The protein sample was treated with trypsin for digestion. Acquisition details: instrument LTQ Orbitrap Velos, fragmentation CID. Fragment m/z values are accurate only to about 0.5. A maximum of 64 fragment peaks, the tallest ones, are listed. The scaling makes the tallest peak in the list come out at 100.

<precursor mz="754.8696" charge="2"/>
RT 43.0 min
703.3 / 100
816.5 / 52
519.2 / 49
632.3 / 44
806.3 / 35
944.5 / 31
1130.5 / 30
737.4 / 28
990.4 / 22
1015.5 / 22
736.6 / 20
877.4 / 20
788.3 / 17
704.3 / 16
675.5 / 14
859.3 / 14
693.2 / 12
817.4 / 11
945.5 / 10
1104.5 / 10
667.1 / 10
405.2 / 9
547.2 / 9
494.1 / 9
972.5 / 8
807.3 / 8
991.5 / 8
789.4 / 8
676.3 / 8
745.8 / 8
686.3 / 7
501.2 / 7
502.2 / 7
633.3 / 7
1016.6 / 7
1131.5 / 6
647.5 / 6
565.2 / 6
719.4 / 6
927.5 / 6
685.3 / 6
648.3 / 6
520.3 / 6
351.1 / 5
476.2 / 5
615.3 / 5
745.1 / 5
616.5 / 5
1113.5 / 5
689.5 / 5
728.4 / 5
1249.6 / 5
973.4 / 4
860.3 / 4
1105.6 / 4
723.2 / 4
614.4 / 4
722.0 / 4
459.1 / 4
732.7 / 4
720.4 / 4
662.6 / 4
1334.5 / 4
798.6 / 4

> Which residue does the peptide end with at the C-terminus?
Arginine (R).

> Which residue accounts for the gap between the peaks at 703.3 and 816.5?
They sit 113.2 apart, and that matches leucine or isoleucine (L/I) (residue mass 113.1).

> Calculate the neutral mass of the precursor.
1507.725 Da. Working: subtract the proton mass 1.00728 from the m/z, then multiply by 2.

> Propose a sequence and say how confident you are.
SAGYDAQIALNTER
Conf.: secure, 99%

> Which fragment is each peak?
703.3 (y6+), 816.5 (y7+), 519.2 (y4+), 632.3 (y5+), 806.3 (b8+), 944.5 (y8+), 1130.5 (y10+), 990.4 (b10+), 1015.5 (y9+), 877.4 (b9+), 788.3 (b8-H2O+), 704.3 (y6+ iso1), 859.3 (b9-H2O+), 693.2 (b7+), 817.4 (y7+ iso1), 945.5 (y8+ iso1), 1104.5 (b11+), 405.2 (y3+), 547.2 (b6-H2O+), 494.1 (b5+), 972.5 (b10-H2O+), 807.3 (b8+ iso1), 991.5 (b10+ iso1), 789.4 (b8-H2O+ iso1), 745.8 (precursor-H2O++), 686.3 (y6-NH3+), 501.2 (y4-H2O+), 633.3 (y5+ iso1), 1016.6 (y9+ iso1), 1131.5 (y10+ iso1), 647.5 (y11++), 565.2 (b6+), 927.5 (y8-NH3+), 685.3 (y6-H2O+), 520.3 (y4+ iso1), 351.1 (a4+), 476.2 (b5-H2O+), 615.3 (y5-NH3+), 1113.5 (y10-NH3+), 1105.6 (b11+ iso1), 614.4 (y5-H2O+), 1334.5 (b13+), 798.6 (y7-H2O+)

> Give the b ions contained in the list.
b5, b6, b7, b8, b9, b10, b11 and b13.

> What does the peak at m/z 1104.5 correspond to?
The peak at m/z 1104.5 belongs to b11+, i.e. the first 11 residues (SAGYDAQIALN), charge 1+.